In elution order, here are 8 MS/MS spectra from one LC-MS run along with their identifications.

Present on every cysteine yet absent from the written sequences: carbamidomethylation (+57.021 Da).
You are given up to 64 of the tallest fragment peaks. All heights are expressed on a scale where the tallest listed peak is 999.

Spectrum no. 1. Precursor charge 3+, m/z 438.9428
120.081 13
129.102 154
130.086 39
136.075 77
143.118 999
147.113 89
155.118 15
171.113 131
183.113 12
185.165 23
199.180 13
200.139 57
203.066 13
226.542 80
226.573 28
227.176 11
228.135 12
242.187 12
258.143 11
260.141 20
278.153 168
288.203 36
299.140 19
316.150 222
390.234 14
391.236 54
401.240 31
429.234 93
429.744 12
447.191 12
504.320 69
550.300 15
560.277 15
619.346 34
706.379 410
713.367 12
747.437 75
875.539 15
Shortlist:
  NLVIKPFLSGVK (high)
Mods: none
Share of listed intensity explained: 15%
Cleavages seen: 5 of 11
Assigned peaks:
120.081 13 Imm-F
129.102 154 y1-H2O
130.086 39 y1-NH3
136.075 77 n/a
143.118 999 n/a
147.113 89 y1
155.118 15 n/a
171.113 131 n/a
183.113 12 n/a
185.165 23 n/a
199.180 13 n/a
200.139 57 a2
203.066 13 n/a
226.542 80 n/a
226.573 28 n/a
227.176 11 n/a
228.135 12 b2
242.187 12 n/a
258.143 11 n/a
260.141 20 n/a
278.153 168 n/a
288.203 36 n/a
299.140 19 n/a
316.150 222 n/a
390.234 14 y4
391.236 54 n/a
401.240 31 n/a
429.234 93 n/a
429.744 12 n/a
447.191 12 n/a
504.320 69 n/a
550.300 15 n/a
560.277 15 n/a
619.346 34 n/a
706.379 410 n/a
713.367 12 n/a
747.437 75 y7
875.539 15 y8
Probably mixed in: GISDLIMK (2+), giving b2 171.113, b3 258.143, y2 278.153, y3 391.236, y4 504.320, y5 619.346, y6 706.379

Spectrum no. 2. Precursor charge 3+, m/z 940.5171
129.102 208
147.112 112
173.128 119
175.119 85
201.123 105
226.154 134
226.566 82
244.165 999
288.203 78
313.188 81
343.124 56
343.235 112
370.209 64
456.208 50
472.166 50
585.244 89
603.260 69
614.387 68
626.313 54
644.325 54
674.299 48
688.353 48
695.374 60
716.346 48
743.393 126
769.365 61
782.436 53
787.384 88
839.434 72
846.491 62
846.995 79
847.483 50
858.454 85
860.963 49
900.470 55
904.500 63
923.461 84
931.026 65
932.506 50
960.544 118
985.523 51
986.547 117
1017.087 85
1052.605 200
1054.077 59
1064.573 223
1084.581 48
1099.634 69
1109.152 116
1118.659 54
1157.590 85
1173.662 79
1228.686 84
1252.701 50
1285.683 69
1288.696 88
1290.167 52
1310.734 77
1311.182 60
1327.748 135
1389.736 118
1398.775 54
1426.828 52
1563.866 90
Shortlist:
  LSDGTELAIIDKHVVEIKEDGTIVPK (very high)
Mods: none
Share of listed intensity explained: 66%
Cleavages seen: 19 of 25
Assigned peaks:
129.102 208 y1-H2O
147.112 112 y1
173.128 119 a2
175.119 85 n/a
201.123 105 b2
226.154 134 y2-H2O
226.566 82 n/a
244.165 999 y2
288.203 78 n/a
313.188 81 n/a
343.124 56 n/a
343.235 112 y3
370.209 64 n/a
456.208 50 b5-H2O
472.166 50 n/a
585.244 89 b6-H2O
603.260 69 b6
614.387 68 y6
626.313 54 n/a
644.325 54 n/a
674.299 48 n/a
688.353 48 a7
695.374 60 n/a
716.346 48 b7
743.393 126 n/a
769.365 61 b8-H2O
782.436 53 y14^2
787.384 88 b8
839.434 72 n/a
846.491 62 y15^2
846.995 79 y15^2 iso1
847.483 50 n/a
858.454 85 y8
860.963 49 b16^2
900.470 55 b9
904.500 63 n/a
923.461 84 n/a
931.026 65 n/a
932.506 50 n/a
960.544 118 y17^2
985.523 51 n/a
986.547 117 y9
1017.087 85 y18^2
1052.605 200 y19^2
1054.077 59 n/a
1064.573 223 n/a
1084.581 48 n/a
1099.634 69 y10
1109.152 116 y20^2
1118.659 54 n/a
1157.590 85 n/a
1173.662 79 y21^2
1228.686 84 y11
1252.701 50 y23^2
1285.683 69 n/a
1288.696 88 b24^2
1290.167 52 n/a
1310.734 77 y12-NH3
1311.182 60 n/a
1327.748 135 y12
1389.736 118 n/a
1398.775 54 n/a
1426.828 52 y13
1563.866 90 y14

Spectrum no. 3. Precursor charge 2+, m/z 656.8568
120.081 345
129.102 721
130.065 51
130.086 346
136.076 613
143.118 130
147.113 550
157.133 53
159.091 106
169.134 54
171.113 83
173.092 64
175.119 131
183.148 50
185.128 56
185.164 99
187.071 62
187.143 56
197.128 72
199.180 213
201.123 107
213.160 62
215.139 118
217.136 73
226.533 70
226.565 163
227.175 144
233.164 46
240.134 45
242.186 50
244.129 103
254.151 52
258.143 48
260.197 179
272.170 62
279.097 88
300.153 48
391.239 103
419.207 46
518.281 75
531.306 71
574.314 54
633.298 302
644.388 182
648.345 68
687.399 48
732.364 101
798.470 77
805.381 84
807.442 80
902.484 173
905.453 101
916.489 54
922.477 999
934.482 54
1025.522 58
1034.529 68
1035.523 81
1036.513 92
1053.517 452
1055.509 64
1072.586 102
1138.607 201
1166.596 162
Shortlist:
  RFLNLYDMLK (very high)
Mods: none
Share of listed intensity explained: 58%
Cleavages seen: 6 of 9
Assigned peaks:
120.081 345 Imm-F
129.102 721 y1-H2O
130.065 51 n/a
130.086 346 y1-NH3
136.076 613 Imm-Y
143.118 130 n/a
147.113 550 y1
157.133 53 n/a
159.091 106 n/a
169.134 54 n/a
171.113 83 n/a
173.092 64 n/a
175.119 131 n/a
183.148 50 n/a
185.128 56 n/a
185.164 99 n/a
187.071 62 n/a
187.143 56 n/a
197.128 72 n/a
199.180 213 n/a
201.123 107 n/a
213.160 62 n/a
215.139 118 n/a
217.136 73 n/a
226.533 70 n/a
226.565 163 n/a
227.175 144 n/a
233.164 46 n/a
240.134 45 n/a
242.186 50 y2-H2O
244.129 103 n/a
254.151 52 n/a
258.143 48 n/a
260.197 179 y2
272.170 62 n/a
279.097 88 int(YD)
300.153 48 n/a
391.239 103 y3
419.207 46 n/a
518.281 75 n/a
531.306 71 b4
574.314 54 n/a
633.298 302 n/a
644.388 182 b5
648.345 68 prec-NH3^2
687.399 48 n/a
732.364 101 n/a
798.470 77 n/a
805.381 84 n/a
807.442 80 b6
902.484 173 n/a
905.453 101 b7-NH3
916.489 54 n/a
922.477 999 b7
934.482 54 n/a
1025.522 58 a8
1034.529 68 n/a
1035.523 81 n/a
1036.513 92 n/a
1053.517 452 b8
1055.509 64 n/a
1072.586 102 n/a
1138.607 201 a9
1166.596 162 b9

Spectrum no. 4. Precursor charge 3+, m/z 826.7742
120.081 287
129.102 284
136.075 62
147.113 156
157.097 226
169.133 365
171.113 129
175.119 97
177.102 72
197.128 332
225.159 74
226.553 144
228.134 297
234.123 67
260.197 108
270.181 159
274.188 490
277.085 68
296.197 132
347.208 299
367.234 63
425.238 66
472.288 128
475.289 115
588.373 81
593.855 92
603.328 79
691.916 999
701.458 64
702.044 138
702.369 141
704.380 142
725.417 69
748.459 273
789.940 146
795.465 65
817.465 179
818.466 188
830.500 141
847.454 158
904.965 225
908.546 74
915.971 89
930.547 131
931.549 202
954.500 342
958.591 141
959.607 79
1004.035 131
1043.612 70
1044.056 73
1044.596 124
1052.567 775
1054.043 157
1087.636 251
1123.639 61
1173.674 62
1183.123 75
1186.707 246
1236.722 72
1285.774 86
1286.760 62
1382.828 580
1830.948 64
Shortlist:
  IGGFPVVDDEGHLVGLLTNRDVR (very high)
Mods: none
Share of listed intensity explained: 32%
Cleavages seen: 12 of 22
Assigned peaks:
120.081 287 Imm-F
129.102 284 n/a
136.075 62 n/a
147.113 156 n/a
157.097 226 n/a
169.133 365 n/a
171.113 129 b2
175.119 97 y1
177.102 72 n/a
197.128 332 n/a
225.159 74 n/a
226.553 144 n/a
228.134 297 b3
234.123 67 n/a
260.197 108 n/a
270.181 159 int(LVG)
274.188 490 y2
277.085 68 n/a
296.197 132 int(PVV)
347.208 299 n/a
367.234 63 n/a
425.238 66 n/a
472.288 128 n/a
475.289 115 n/a
588.373 81 n/a
593.855 92 n/a
603.328 79 n/a
691.916 999 n/a
701.458 64 n/a
702.044 138 n/a
702.369 141 n/a
704.380 142 n/a
725.417 69 y13^2
748.459 273 n/a
789.940 146 y14^2
795.465 65 n/a
817.465 179 n/a
818.466 188 n/a
830.500 141 n/a
847.454 158 y15^2
904.965 225 y16^2
908.546 74 n/a
915.971 89 n/a
930.547 131 n/a
931.549 202 n/a
954.500 342 y17^2
958.591 141 n/a
959.607 79 n/a
1004.035 131 y18^2
1043.612 70 n/a
1044.056 73 y19-NH3^2
1044.596 124 n/a
1052.567 775 y19^2
1054.043 157 n/a
1087.636 251 n/a
1123.639 61 n/a
1173.674 62 n/a
1183.123 75 y22^2
1186.707 246 n/a
1236.722 72 n/a
1285.774 86 n/a
1286.760 62 n/a
1382.828 580 n/a
1830.948 64 n/a
Probably mixed in: SDEM[Oxidation]ELLLTMPISR (2+), giving y4 472.288, y5 603.328, y6 704.380, y7 817.465, y8 930.547

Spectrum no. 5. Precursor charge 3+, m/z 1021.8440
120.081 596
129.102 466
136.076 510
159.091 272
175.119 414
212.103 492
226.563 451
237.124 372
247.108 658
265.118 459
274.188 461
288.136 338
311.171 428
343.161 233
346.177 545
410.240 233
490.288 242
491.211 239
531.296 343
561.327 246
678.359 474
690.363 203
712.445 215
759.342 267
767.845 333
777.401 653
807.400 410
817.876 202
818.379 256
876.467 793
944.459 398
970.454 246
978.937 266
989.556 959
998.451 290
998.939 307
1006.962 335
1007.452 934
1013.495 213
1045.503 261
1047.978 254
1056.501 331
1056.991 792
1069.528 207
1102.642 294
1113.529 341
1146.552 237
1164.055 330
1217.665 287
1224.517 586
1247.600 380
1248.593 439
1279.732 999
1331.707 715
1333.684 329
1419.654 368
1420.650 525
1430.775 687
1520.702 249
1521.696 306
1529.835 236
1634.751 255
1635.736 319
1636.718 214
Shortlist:
  GTFCVENCGKAPNVVVNDIIVSEATIEK (high)
Mods: only the fixed ones
Share of listed intensity explained: 33%
Cleavages seen: 12 of 27
Assigned peaks:
120.081 596 Imm-F
129.102 466 y1-H2O
136.076 510 n/a
159.091 272 n/a
175.119 414 n/a
212.103 492 n/a
226.563 451 n/a
237.124 372 n/a
247.108 658 n/a
265.118 459 n/a
274.188 461 n/a
288.136 338 b3-H2O
311.171 428 int(PNV)
343.161 233 int(VEN)
346.177 545 n/a
410.240 233 int(PNVV)
490.288 242 y4
491.211 239 n/a
531.296 343 n/a
561.327 246 y5
678.359 474 n/a
690.363 203 y6
712.445 215 n/a
759.342 267 n/a
767.845 333 b14^2
777.401 653 y7
807.400 410 n/a
817.876 202 n/a
818.379 256 n/a
876.467 793 y8
944.459 398 n/a
970.454 246 n/a
978.937 266 n/a
989.556 959 y9
998.451 290 n/a
998.939 307 n/a
1006.962 335 n/a
1007.452 934 n/a
1013.495 213 n/a
1045.503 261 n/a
1047.978 254 n/a
1056.501 331 n/a
1056.991 792 n/a
1069.528 207 n/a
1102.642 294 y10
1113.529 341 n/a
1146.552 237 n/a
1164.055 330 n/a
1217.665 287 y11
1224.517 586 b11
1247.600 380 n/a
1248.593 439 n/a
1279.732 999 n/a
1331.707 715 y12
1333.684 329 n/a
1419.654 368 n/a
1420.650 525 n/a
1430.775 687 y13
1520.702 249 n/a
1521.696 306 n/a
1529.835 236 y14
1634.751 255 n/a
1635.736 319 n/a
1636.718 214 n/a
Probably mixed in: YTVADWTIVGGTYNTGDTTTHEFGAEVR (3+), giving y1 175.119, b2 265.118, y2 274.188, y6 678.359, y7 807.400, y8 944.459, y9 1045.503, y10 1146.552, y11 1247.600, y13 1419.654, y14 1520.702, y15 1634.751

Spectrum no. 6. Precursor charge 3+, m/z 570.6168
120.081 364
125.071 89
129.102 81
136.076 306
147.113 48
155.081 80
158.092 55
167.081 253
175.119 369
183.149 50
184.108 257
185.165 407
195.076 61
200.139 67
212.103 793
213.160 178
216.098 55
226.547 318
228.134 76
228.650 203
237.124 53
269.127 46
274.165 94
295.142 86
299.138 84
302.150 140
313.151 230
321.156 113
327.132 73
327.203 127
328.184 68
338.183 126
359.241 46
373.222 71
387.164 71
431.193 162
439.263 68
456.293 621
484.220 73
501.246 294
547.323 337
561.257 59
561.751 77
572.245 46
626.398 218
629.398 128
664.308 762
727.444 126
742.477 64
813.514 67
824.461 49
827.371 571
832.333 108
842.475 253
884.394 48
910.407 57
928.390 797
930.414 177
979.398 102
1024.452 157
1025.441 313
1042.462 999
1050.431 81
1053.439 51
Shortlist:
  TGEHFMEFAIPGFVK (high)
Mods: none
Share of listed intensity explained: 10%
Cleavages seen: 6 of 14
Assigned peaks:
120.081 364 Imm-F
125.071 89 n/a
129.102 81 y1-H2O
136.076 306 n/a
147.113 48 y1
155.081 80 n/a
158.092 55 n/a
167.081 253 n/a
175.119 369 n/a
183.149 50 n/a
184.108 257 n/a
185.165 407 n/a
195.076 61 n/a
200.139 67 n/a
212.103 793 n/a
213.160 178 n/a
216.098 55 n/a
226.547 318 n/a
228.134 76 n/a
228.650 203 n/a
237.124 53 n/a
269.127 46 n/a
274.165 94 y5^2
295.142 86 n/a
299.138 84 n/a
302.150 140 n/a
313.151 230 n/a
321.156 113 n/a
327.132 73 n/a
327.203 127 n/a
328.184 68 n/a
338.183 126 n/a
359.241 46 n/a
373.222 71 n/a
387.164 71 n/a
431.193 162 n/a
439.263 68 n/a
456.293 621 n/a
484.220 73 n/a
501.246 294 n/a
547.323 337 y5
561.257 59 n/a
561.751 77 n/a
572.245 46 b5
626.398 218 n/a
629.398 128 n/a
664.308 762 n/a
727.444 126 n/a
742.477 64 n/a
813.514 67 n/a
824.461 49 n/a
827.371 571 n/a
832.333 108 b7
842.475 253 n/a
884.394 48 n/a
910.407 57 n/a
928.390 797 n/a
930.414 177 n/a
979.398 102 b8
1024.452 157 n/a
1025.441 313 n/a
1042.462 999 n/a
1050.431 81 b9
1053.439 51 n/a

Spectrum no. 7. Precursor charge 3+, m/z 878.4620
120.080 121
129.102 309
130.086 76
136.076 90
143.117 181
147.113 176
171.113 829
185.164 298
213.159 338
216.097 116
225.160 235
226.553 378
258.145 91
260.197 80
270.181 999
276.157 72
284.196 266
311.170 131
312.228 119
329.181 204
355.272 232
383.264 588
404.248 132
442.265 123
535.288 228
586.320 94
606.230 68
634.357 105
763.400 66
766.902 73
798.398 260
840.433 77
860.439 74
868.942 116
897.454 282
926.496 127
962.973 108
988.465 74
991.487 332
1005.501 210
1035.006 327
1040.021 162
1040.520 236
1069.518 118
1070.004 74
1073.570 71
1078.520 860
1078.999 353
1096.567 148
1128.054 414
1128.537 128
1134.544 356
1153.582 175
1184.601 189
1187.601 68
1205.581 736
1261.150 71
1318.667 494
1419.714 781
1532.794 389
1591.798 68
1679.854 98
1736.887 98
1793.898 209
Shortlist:
  ISQLITEEKFEELFKPDYYLK (very high)
Mods: none
Share of listed intensity explained: 22%
Cleavages seen: 12 of 20
Assigned peaks:
120.080 121 Imm-F
129.102 309 y1-H2O
130.086 76 y1-NH3
136.076 90 Imm-Y
143.117 181 n/a
147.113 176 y1
171.113 829 n/a
185.164 298 n/a
213.159 338 n/a
216.097 116 n/a
225.160 235 n/a
226.553 378 n/a
258.145 91 n/a
260.197 80 y2
270.181 999 n/a
276.157 72 n/a
284.196 266 n/a
311.170 131 b3-H2O
312.228 119 n/a
329.181 204 b3
355.272 232 n/a
383.264 588 n/a
404.248 132 n/a
442.265 123 b4
535.288 228 n/a
586.320 94 y4
606.230 68 n/a
634.357 105 n/a
763.400 66 n/a
766.902 73 n/a
798.398 260 y6
840.433 77 n/a
860.439 74 y13^2
868.942 116 n/a
897.454 282 b8-NH3
926.496 127 y7
962.973 108 n/a
988.465 74 n/a
991.487 332 n/a
1005.501 210 n/a
1035.006 327 n/a
1040.021 162 y16^2
1040.520 236 y16^2 iso1
1069.518 118 n/a
1070.004 74 n/a
1073.570 71 y8
1078.520 860 n/a
1078.999 353 n/a
1096.567 148 y17^2
1128.054 414 n/a
1128.537 128 n/a
1134.544 356 n/a
1153.582 175 n/a
1184.601 189 n/a
1187.601 68 b19^2
1205.581 736 n/a
1261.150 71 n/a
1318.667 494 b11
1419.714 781 n/a
1532.794 389 n/a
1591.798 68 y12
1679.854 98 n/a
1736.887 98 n/a
1793.898 209 n/a

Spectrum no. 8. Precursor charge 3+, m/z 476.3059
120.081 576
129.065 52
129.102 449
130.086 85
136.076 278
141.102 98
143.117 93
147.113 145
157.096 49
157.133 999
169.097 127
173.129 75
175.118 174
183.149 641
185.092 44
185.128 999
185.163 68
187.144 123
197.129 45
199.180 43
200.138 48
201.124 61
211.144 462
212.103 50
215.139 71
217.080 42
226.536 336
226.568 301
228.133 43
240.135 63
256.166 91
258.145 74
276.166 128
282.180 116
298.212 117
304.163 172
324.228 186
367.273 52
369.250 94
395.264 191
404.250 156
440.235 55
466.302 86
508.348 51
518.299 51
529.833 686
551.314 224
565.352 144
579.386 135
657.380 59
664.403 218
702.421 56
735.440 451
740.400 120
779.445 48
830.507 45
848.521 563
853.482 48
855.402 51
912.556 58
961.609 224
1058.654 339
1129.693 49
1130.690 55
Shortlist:
  IALAPLLALFKEK (very high)
Mods: none
Share of listed intensity explained: 77%
Cleavages seen: 10 of 12
Assigned peaks:
120.081 576 Imm-F
129.065 52 n/a
129.102 449 y1-H2O
130.086 85 y1-NH3
136.076 278 n/a
141.102 98 int(AP-CO)
143.117 93 n/a
147.113 145 y1
157.096 49 n/a
157.133 999 a2
169.097 127 int(AP)
173.129 75 n/a
175.118 174 n/a
183.149 641 int(PL-CO)
185.092 44 n/a
185.128 999 b2
185.163 68 n/a
187.144 123 n/a
197.129 45 n/a
199.180 43 n/a
200.138 48 n/a
201.124 61 n/a
211.144 462 int(PL)
212.103 50 n/a
215.139 71 n/a
217.080 42 n/a
226.536 336 n/a
226.568 301 n/a
228.133 43 n/a
240.135 63 n/a
256.166 91 int(ALA)
258.145 74 y2-H2O
276.166 128 y4^2
282.180 116 int(LAP)
298.212 117 b3
304.163 172 n/a
324.228 186 int(PLL)
367.273 52 n/a
369.250 94 b4
395.264 191 int(LAPL)
404.250 156 y3
440.235 55 n/a
466.302 86 b5
508.348 51 int(PLLAL)
518.299 51 int(LFKE)
529.833 686 y9^2
551.314 224 y4
565.352 144 y10^2
579.386 135 b6
657.380 59 n/a
664.403 218 y5
702.421 56 n/a
735.440 451 y6
740.400 120 n/a
779.445 48 n/a
830.507 45 y7-H2O
848.521 563 y7
853.482 48 n/a
855.402 51 n/a
912.556 58 n/a
961.609 224 y8
1058.654 339 y9
1129.693 49 y10
1130.690 55 y10 iso1

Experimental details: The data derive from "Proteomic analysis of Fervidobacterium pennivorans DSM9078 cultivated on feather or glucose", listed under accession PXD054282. The biological material was derived from Fervidobacterium pennivorans DSM 9078. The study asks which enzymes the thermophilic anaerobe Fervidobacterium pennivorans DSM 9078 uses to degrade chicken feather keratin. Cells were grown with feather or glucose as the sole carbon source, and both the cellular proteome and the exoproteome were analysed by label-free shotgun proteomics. Sample details: strain: DSM 9078; genome: CP003260. Peptides were produced with trypsin as the protease. What were the spectra measured on? Orbitrap Exploris 480.